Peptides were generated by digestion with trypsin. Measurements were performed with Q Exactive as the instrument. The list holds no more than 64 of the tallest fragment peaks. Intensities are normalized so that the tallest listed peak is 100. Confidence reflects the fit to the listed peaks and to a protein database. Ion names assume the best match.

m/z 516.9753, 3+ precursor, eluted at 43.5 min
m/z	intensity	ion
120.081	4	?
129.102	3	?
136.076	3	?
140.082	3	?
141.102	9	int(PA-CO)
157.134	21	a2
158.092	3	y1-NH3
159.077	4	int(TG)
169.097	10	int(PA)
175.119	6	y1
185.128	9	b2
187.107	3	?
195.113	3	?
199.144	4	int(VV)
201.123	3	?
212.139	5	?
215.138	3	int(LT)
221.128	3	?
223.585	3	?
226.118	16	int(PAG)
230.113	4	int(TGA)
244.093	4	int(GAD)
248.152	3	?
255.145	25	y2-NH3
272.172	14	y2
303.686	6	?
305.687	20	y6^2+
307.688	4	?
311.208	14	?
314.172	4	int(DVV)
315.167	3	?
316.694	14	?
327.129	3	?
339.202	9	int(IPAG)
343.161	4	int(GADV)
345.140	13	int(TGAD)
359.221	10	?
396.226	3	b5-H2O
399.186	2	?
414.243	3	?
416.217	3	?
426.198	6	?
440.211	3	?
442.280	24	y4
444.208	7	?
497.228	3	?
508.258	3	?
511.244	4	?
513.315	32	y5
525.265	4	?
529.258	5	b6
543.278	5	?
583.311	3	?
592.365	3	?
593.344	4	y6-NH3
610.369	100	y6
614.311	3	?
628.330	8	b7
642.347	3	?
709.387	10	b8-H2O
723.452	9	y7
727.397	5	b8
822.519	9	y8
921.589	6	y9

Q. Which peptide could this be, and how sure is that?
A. ALTGADVVVIPAGIPR
ID confidence: 0.99